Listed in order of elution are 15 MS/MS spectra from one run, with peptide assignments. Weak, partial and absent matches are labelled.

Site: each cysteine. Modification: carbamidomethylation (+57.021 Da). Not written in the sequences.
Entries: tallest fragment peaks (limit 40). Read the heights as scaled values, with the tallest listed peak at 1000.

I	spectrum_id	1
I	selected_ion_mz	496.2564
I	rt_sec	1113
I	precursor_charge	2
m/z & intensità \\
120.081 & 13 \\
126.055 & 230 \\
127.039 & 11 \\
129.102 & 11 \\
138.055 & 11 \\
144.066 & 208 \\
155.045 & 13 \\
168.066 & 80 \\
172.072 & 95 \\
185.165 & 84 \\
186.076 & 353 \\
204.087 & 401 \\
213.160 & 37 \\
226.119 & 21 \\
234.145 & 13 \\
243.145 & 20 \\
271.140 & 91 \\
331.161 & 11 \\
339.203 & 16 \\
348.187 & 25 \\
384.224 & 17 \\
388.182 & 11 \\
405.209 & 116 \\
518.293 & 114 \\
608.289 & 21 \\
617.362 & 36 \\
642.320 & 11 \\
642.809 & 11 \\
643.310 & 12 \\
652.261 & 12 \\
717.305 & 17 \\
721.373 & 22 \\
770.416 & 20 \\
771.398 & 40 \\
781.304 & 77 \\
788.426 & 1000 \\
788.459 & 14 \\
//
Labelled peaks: none
Best hit: no peptide assigned

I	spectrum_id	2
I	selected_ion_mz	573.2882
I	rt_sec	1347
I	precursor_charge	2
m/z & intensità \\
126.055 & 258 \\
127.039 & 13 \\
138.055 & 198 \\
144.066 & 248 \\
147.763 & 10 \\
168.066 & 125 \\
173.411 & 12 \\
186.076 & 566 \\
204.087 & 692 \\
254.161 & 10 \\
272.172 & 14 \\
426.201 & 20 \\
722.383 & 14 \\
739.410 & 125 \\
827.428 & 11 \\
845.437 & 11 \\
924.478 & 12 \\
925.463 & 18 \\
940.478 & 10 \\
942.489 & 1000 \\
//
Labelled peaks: none
Best hit: no peptide assigned

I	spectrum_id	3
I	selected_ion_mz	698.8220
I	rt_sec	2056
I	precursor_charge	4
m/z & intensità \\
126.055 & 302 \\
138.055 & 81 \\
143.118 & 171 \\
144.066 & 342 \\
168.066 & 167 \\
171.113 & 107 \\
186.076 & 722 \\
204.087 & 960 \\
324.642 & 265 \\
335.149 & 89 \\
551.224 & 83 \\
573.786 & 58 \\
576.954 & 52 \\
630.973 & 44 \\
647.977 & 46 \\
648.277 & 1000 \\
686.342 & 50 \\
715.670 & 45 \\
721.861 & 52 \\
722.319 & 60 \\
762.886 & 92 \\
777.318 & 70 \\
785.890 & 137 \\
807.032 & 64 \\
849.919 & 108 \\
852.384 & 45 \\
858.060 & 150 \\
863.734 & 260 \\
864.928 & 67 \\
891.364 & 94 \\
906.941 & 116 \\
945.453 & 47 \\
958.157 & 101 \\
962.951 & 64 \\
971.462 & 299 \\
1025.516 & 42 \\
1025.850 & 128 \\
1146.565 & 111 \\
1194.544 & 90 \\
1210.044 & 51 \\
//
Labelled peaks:
335.149 → y2 +CR
551.224 → y4 +SE
648.277 → y5 +P
324.642 → y5(2+)
777.318 → y6 +E
171.113 → b2 +AV
1146.565 → b11
573.786 → b11(2+)
686.342 → b13(2+) +PQ
721.861 → b14(2+) +A
785.890 → b15(2+) +Q
849.919 → b16(2+) +Q
715.670 → b18(3+) +N[+203.0794]E
143.118 → a2
Best hit: AVASTVHNTHQPQAQQN[+203.0794]EPSECR
Est. probability: 0.35

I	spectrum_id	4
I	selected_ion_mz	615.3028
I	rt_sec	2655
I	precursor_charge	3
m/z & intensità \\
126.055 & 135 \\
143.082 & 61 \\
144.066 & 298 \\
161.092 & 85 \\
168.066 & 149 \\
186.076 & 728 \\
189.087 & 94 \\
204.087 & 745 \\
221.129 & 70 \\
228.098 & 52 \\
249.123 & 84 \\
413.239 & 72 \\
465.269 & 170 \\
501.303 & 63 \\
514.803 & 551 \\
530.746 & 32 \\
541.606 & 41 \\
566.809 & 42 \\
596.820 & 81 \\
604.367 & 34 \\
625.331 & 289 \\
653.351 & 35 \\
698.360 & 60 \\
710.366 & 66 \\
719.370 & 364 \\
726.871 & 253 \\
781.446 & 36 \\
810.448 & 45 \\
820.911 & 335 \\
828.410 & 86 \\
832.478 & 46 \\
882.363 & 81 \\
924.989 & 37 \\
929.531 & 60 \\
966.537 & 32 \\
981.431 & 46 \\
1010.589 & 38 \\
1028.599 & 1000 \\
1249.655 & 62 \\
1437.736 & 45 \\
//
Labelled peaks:
501.303 → y5
810.448 → y8 +THA
966.537 → y10 +GV
596.820 → y12(2+) +PE
1249.655 → y13 +G
625.331 → y13(2+)
Best hit: S[+203.0794]T[+203.0794]GPEGVTHAPSLGK
Est. probability: 0.40

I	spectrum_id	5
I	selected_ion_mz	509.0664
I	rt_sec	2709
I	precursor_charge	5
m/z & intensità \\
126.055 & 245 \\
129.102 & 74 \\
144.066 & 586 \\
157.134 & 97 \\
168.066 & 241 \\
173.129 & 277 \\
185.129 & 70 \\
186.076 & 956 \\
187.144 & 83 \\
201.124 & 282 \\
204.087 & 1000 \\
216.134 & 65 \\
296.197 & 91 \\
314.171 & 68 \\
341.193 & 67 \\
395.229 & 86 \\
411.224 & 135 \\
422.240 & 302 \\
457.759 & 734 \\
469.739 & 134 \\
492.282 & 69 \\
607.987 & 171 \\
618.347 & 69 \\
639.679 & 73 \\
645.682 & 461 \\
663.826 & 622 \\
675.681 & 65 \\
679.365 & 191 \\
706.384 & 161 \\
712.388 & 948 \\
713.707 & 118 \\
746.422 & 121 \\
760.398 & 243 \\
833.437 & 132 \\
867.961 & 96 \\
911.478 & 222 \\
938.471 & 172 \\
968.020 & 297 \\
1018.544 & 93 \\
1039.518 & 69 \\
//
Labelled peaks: none
Best hit: no reliable match

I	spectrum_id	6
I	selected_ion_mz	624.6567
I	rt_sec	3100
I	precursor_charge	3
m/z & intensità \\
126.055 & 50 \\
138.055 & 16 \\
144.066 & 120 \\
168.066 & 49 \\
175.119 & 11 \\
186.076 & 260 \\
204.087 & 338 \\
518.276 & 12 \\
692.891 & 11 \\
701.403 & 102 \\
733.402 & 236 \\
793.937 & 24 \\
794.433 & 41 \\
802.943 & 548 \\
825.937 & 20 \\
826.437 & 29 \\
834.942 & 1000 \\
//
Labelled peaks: none
Best hit: unidentified

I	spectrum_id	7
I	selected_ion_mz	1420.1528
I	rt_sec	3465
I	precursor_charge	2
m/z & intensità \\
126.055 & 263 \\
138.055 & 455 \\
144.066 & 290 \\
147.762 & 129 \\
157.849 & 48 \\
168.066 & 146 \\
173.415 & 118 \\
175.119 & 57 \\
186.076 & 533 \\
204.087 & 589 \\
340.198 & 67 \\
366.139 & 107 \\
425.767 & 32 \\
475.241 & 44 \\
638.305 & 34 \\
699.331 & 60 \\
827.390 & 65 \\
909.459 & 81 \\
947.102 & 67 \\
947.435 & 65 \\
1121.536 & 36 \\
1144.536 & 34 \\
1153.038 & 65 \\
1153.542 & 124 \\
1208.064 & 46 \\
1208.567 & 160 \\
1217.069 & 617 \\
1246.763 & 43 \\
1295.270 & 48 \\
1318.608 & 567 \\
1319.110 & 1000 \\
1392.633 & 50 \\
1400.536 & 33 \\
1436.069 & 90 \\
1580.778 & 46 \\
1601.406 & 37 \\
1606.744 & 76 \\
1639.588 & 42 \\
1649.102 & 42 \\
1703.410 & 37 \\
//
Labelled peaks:
175.119 → y1 +R
475.241 → y3 +YH
638.305 → y4 +Y
909.459 → y7 +TGL
1121.536 → y9 +PD
1208.567 → y10 +S
1606.744 → y14
947.435 → y15-NH3(2+)
Best hit: GAPN[+203.0794]KEET[+203.0794]PATESPDTGLYYHR
Est. probability: 0.35

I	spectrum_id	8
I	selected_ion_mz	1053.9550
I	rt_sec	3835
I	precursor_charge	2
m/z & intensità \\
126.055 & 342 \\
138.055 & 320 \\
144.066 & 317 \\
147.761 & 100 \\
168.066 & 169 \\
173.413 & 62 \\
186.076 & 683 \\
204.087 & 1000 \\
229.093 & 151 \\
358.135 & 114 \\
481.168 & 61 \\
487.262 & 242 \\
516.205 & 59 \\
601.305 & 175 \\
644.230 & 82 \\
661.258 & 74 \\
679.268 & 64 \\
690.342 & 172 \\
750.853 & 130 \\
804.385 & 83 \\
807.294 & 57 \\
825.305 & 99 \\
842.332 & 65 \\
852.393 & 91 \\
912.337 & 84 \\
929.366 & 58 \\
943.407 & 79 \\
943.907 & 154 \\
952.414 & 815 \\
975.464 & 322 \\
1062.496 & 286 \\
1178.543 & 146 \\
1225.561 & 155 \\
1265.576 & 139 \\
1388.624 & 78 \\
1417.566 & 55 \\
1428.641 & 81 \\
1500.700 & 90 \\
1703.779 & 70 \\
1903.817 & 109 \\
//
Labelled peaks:
690.342 → y4
804.385 → y5 +N
1178.543 → y8 +PNY
1265.576 → y9 +S
1428.641 → y10 +Y
229.093 → b2 +NN
358.135 → b3 +E
516.205 → b5 +GT
679.268 → b6 +Y
842.332 → b7 +Y
929.366 → b8 +S
1417.566 → b12
661.258 → b6-H2O
825.305 → b7-NH3
912.337 → b8-NH3
Best hit: NNEGTYYSPNYNPQS[+203.0794]R
Est. probability: 0.55
Not ruled out: NNEGTYYSPN[+203.0794]YNPQSR - 0.20; NNEGTYYSPNYN[+203.0794]PQSR - 0.10

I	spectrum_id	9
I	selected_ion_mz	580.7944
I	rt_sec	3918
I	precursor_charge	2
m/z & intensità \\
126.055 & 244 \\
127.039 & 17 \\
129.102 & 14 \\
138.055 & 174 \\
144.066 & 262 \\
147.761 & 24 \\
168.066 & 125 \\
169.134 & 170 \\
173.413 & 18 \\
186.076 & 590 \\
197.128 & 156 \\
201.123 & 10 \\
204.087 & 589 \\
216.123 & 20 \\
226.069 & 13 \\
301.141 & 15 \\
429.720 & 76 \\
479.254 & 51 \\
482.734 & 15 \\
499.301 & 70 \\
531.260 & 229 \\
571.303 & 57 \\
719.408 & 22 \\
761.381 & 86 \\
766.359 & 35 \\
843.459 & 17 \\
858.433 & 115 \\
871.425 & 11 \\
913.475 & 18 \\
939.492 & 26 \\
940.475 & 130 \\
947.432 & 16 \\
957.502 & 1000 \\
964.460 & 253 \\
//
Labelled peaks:
766.359 → y5
964.460 → y7 +PT
482.734 → y7(2+)
531.260 → y8(2+) +P
197.128 → b2 +VP
947.432 → y7-NH3
169.134 → a2
Best hit: VPPTTEGT[+203.0794]R
Est. probability: 0.65
Not ruled out: VPPTT[+203.0794]EGTR - 0.20

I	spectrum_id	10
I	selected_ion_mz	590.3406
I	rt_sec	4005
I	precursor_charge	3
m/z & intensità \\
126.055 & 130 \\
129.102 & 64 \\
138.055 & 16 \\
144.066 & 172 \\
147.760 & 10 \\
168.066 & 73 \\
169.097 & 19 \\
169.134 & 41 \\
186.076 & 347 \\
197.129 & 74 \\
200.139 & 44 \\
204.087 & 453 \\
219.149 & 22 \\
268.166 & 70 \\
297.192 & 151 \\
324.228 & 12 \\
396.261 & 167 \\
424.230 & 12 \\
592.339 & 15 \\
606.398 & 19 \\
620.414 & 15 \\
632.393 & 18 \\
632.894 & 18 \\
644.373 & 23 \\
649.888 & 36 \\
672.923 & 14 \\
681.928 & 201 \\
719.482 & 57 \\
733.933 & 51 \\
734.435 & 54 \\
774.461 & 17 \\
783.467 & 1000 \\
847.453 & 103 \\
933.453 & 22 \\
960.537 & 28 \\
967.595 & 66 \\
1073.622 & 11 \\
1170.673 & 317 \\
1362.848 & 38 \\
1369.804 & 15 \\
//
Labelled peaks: none
Best hit: none found

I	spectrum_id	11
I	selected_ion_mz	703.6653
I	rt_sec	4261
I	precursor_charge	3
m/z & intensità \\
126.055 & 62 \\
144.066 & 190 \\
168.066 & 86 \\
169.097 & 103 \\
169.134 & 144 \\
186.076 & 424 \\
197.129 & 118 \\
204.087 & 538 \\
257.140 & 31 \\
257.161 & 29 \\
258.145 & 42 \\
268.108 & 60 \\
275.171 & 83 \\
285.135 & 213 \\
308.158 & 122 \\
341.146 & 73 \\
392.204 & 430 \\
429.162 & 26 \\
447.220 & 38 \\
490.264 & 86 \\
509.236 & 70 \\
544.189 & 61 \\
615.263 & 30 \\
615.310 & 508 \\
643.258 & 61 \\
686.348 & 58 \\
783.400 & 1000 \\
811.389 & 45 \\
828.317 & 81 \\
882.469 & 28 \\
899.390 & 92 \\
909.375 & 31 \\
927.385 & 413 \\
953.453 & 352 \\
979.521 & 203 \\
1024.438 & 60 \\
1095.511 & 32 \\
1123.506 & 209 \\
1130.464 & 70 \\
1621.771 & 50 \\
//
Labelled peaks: none
Best hit: unassigned

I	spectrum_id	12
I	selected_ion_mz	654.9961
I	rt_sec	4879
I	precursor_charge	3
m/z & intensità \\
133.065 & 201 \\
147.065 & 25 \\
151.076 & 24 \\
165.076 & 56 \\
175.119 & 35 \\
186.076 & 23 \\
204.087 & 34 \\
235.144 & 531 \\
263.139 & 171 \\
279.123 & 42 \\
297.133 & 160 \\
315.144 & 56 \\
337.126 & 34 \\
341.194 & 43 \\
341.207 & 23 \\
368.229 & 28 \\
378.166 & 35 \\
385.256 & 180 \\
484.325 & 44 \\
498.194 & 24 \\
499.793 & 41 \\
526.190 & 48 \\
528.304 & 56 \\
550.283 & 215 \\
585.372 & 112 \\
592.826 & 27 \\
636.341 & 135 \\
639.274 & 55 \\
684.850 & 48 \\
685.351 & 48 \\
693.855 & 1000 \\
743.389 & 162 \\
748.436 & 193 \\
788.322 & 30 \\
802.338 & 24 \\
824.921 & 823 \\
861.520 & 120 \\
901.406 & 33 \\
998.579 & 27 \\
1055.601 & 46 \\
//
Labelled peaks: none
Best hit: unassigned

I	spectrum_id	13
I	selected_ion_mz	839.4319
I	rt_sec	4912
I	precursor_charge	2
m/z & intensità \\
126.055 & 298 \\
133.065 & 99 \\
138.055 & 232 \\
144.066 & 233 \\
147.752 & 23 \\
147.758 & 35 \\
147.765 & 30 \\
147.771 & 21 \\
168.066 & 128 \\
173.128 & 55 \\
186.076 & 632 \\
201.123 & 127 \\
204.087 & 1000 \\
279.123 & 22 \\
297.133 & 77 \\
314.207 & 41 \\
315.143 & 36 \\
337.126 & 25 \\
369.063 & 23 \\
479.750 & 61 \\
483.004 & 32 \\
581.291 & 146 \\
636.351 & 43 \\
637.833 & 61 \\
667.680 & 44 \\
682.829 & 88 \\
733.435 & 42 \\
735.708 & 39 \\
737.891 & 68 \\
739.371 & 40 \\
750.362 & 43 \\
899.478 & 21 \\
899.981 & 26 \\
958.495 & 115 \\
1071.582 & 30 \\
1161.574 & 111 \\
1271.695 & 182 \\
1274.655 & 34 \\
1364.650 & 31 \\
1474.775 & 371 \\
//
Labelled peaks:
750.362 → y5
1364.650 → y9
682.829 → y9(2+)
739.371 → y10(2+) +L
201.123 → b2 +SI
314.207 → b3 +L
173.128 → a2
Best hit: SILPNS[+203.0794]LGVS[+203.0794]ER
Est. probability: 0.20
Not ruled out: SILPN[+203.0794]SLGVS[+203.0794]ER - 0.15

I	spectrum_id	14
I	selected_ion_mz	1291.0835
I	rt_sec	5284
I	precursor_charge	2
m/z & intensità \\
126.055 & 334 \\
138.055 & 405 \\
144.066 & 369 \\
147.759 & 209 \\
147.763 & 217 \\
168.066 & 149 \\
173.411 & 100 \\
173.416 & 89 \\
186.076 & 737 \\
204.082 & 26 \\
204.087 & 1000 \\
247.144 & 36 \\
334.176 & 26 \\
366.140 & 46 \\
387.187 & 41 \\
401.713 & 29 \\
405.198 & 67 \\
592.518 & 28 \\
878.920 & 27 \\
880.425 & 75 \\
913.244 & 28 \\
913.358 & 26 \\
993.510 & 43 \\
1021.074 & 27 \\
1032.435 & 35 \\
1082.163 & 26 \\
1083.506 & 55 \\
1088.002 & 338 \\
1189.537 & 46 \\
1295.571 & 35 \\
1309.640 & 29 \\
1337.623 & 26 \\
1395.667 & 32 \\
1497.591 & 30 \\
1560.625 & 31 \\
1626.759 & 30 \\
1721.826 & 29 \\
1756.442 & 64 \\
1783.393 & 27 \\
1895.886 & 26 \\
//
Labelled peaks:
405.198 → y3 +EEK
880.425 → y8
993.510 → y9 +I
1395.667 → y12 +SEW
247.144 → b2 +FV
334.176 → b3 +S
387.187 → y3-H2O
Best hit: FVSET[+203.0794]DT[+203.0794]SEWISSTTVEEK
Est. probability: 0.30

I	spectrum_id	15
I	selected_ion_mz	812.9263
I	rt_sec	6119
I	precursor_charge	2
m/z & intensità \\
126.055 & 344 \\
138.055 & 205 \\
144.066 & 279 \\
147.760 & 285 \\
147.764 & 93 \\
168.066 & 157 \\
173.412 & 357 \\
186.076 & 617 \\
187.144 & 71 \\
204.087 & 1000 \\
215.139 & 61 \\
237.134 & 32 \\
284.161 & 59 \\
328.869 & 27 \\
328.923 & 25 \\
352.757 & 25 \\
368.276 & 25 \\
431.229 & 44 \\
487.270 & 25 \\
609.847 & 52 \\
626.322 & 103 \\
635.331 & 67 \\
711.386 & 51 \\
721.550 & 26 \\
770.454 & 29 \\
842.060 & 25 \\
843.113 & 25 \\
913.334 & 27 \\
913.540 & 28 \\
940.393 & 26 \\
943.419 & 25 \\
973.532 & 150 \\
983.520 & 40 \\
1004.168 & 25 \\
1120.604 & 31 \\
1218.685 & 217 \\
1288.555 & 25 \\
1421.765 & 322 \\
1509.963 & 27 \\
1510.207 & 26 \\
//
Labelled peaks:
635.331 → y4
973.532 → y7 +PQL
487.270 → y7(2+)
1120.604 → y8 +F
215.139 → b2 +TL
187.144 → a2
Best hit: TLS[+203.0794]FPQLGVT[+203.0794]R
Est. probability: 0.40

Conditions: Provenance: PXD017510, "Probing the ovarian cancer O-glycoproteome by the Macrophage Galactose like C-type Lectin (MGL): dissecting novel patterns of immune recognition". The sample is from Homo sapiens. Cell lysate or neuraminidase-treated conditioned medium digested with trypsin, C18 cleanup, neuraminidase, VVA lectin weak affinity chromatography enrichment of Tn glycopeptides, StageTip desalting; nanoLC Orbitrap Fusion with top-5 HCD and ETD fragmentation. Sample details: strain: SKOV-3; material: total cell lysate; genotype: COSMC knockout (SimpleCell); medium: McCoy's 5a with 10% fetal calf serum; health: ovarian cancer; extract: VVA lectin weak affinity chromatography Tn-glycopeptide enrichment. The proteins underwent trypsin digestion. Note that the data were acquired on Orbitrap Fusion with HCD fragmentation.